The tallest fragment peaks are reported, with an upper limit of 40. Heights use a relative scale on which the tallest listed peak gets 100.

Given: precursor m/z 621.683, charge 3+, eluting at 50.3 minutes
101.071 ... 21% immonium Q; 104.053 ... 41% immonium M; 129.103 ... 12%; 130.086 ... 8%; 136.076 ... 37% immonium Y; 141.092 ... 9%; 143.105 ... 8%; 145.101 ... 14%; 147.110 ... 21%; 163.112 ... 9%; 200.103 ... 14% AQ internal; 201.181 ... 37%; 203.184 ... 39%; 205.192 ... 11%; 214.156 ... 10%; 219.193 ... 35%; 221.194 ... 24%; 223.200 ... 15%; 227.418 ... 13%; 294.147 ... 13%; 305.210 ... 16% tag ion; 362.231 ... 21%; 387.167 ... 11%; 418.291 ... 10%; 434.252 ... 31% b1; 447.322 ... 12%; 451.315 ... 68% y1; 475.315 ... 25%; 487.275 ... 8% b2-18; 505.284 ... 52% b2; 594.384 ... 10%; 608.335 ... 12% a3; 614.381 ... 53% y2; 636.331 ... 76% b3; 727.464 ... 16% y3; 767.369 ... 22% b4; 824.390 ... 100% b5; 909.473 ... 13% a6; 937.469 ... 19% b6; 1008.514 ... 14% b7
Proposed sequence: [iTRAQ8plex]-EAMMGLAQIYK[iTRAQ8plex], probability 0.50; else [iTRAQ8plex]-EAMMGLAQLYK[iTRAQ8plex], probability 0.50
Observed mass: 1862.027 Da

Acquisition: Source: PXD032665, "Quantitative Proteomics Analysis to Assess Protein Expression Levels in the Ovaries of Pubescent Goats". Species of origin: Capra hircus. Peptides were generated by digestion with trypsin. Instrument | Q Exactive HF.